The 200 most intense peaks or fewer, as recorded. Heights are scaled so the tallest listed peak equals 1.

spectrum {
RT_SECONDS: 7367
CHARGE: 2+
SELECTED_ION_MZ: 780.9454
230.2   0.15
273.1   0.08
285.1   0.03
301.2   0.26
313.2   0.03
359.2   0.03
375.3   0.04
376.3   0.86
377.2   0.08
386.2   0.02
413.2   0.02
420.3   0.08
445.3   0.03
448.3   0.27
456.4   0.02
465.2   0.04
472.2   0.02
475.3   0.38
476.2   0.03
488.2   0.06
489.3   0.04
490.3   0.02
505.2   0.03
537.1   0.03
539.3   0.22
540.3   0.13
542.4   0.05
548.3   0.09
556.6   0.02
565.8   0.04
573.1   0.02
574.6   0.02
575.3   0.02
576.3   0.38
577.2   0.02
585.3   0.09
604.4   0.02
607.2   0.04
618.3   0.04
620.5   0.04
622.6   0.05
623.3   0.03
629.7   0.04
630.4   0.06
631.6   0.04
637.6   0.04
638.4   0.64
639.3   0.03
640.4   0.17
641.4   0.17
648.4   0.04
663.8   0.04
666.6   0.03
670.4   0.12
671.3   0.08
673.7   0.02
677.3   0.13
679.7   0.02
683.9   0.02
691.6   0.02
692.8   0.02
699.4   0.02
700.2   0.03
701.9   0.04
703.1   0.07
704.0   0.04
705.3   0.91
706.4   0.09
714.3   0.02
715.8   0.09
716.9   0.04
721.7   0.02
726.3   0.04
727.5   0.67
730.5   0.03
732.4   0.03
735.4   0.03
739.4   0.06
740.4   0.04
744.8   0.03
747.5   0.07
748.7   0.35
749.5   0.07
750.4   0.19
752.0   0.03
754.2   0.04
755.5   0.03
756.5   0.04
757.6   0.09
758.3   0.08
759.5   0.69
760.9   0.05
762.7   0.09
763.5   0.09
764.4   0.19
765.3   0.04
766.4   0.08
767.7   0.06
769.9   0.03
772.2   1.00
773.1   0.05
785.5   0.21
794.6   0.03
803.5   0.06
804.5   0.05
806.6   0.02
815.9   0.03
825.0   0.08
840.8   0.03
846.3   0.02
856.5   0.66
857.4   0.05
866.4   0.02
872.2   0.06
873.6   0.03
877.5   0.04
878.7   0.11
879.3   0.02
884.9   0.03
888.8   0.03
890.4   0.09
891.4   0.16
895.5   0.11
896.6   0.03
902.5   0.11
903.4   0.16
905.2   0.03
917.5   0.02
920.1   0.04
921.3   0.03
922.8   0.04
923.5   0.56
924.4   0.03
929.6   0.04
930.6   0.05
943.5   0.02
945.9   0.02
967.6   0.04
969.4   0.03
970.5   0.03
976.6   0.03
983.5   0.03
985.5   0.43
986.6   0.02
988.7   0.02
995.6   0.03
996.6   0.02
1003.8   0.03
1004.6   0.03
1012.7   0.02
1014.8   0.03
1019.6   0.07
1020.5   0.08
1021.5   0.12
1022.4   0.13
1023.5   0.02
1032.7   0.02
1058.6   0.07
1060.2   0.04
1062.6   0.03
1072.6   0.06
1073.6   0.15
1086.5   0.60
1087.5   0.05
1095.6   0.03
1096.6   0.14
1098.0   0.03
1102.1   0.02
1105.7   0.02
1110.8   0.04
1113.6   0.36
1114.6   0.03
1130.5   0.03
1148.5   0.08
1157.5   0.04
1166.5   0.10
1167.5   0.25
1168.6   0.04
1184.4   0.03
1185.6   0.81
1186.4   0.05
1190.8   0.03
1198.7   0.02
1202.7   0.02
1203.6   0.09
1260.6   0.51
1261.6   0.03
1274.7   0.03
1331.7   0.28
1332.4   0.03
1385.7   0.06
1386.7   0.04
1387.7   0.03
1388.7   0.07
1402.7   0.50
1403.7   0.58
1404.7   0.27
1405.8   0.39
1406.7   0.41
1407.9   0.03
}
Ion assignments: 273.1 a1 | 301.2 b1 | 359.2 y1-NH3 | 376.3 y1 | 377.2 y1 iso1 | 420.3 a2 | 448.3 b2 | 475.3 y2 | 476.2 y2 iso1 | 548.3 a3 | 576.3 b3 | 577.2 b3 iso1 | 638.4 y3 | 639.3 y3 iso1 | 677.3 a4 | 705.3 b4 | 706.4 b4 iso1 | 758.3 b5-H2O | 772.2 p-H2O²⁺ | 785.5 y4 | 856.5 y5 | 857.4 y5 iso1 | 895.5 a6 | 923.5 b6 | 924.4 b6 iso1 | 967.6 y6-H2O | 985.5 y6 | 986.6 y6 iso1 | 1086.5 b7 | 1087.5 b7 iso1 | 1095.6 y7-H2O | 1096.6 y7-NH3 | 1113.6 y7 | 1114.6 y7 iso1 | 1167.5 b8-H2O | 1185.6 b8 | 1186.4 b8 iso1 | 1260.6 y8 | 1261.6 y8 iso1
Peptide candidates:
1. [+229.1629]-AFQEAFYVK[+229.1629] (prob. 99%)
Modified residues: a TMT 6/10/11-plex tag on the N-terminus and a TMT 6/10/11-plex tag on K9
Precursor error: +0.6 ppm
Matched intensity: 47%
Bonds covered: 8 of 8
Protein: FAS-associated factor 1 (FAF1, Q9UNN5)
Residues: 360-368
Peptide ends: one end was not made by the enzyme

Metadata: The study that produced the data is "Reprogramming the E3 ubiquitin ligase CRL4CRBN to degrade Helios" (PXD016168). Sample origin: Homo sapiens. Sample details: run type: fraction series; strain: Jurkat; material: cells; health: T-cell acute lymphoblastic leukemia cell line; time: 4 hours; tmt channels: vehicle (DMSO) x3, ALV1 1 µM, ALV2 1 µM; fraction: 4. For digestion, trypsin was used. Mass spectrometer: Orbitrap Fusion Lumos. Fragmentation method: CID. MS2 resolution: low (0.5 m/z tolerance).